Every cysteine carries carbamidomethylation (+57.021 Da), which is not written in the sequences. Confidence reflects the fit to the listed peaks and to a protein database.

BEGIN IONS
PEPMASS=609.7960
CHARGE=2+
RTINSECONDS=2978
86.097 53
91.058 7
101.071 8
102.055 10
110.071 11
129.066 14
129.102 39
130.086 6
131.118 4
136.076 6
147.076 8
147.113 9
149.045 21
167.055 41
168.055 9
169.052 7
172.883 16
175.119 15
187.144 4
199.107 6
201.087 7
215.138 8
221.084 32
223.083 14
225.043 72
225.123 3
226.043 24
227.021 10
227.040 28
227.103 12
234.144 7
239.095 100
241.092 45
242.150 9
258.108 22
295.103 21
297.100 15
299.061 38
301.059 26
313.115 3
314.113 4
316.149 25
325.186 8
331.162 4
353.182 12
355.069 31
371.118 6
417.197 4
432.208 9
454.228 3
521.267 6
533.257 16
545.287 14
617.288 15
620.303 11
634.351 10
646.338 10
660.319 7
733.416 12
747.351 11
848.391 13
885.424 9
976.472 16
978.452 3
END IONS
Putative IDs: {"EQLTSDKTPEA": "firm"}
Mods: none; Theoretical neutral mass: 1217.5776 Da; Bonds covered: 7 of 10; From protein: Integrin alpha-8 (Itga8, A2ARA8); Species: Mus musculus; Measured neutral mass: 1217.577 Da
Fragment assignments:
86.10  imm L/I
101.07  imm Q
102.06  a1
201.09  y2-H2O
258.11  b2
316.15  y3
353.18  b3-H2O
417.20  y4
454.23  b4-H2O
545.29  y5
660.32  y6
747.35  y7
848.39  y8
885.42  b8-H2O

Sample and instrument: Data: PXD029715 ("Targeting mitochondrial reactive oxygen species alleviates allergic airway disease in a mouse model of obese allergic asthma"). Organisms in this study: Bos taurus and Mus musculus. The study tests whether targeting mitochondrial reactive oxygen species with MitoQuinone alleviates house dust mite induced allergic airway disease in lean (low-fat diet) and obese (high-fat diet) mice. Lung lysates were enriched for cysteine-sulfenylated proteins to profile the airway oxidome across the PBS, HDM and HDM plus MitoQ groups in each diet. Sample conditions: material: lung tissue; extract: DCP-Bio1 pull-down of cysteine-sulfenylated proteins. Enzyme: trypsin. Recorded on Q Exactive Plus.